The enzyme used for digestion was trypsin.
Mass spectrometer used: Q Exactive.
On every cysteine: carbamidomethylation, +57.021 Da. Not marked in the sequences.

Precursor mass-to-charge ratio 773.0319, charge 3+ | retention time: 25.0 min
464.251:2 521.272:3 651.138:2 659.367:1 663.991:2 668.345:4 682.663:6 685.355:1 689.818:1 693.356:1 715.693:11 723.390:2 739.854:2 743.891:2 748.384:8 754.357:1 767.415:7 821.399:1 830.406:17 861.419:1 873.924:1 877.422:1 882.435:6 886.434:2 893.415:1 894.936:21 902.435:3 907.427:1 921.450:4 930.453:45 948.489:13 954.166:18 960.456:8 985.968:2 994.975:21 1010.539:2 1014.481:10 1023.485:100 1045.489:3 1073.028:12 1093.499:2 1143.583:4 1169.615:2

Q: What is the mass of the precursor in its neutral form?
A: (m/z − 1.00728) × 3 = 2316.074 Da.

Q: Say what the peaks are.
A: y4 (464.251); y5 (521.272); y6 (668.345); y7 (767.415); y8 (882.435); y9 (1010.539); y15^2 (830.406); y16^2 (894.936); y17^2 (930.453); y18^2 (994.975); y19^2 (1023.485); y19^3 (682.663); y20^2 (1073.028); y15-H2O^2 (821.399); y16-NH3^2 (886.434); y17-H2O^2 (921.450); y18-H2O^2 (985.968); y19-H2O^2 (1014.481)

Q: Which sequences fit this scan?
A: GDVGEAEYGRGSEKDVFGYGPK
Certainty: 0.99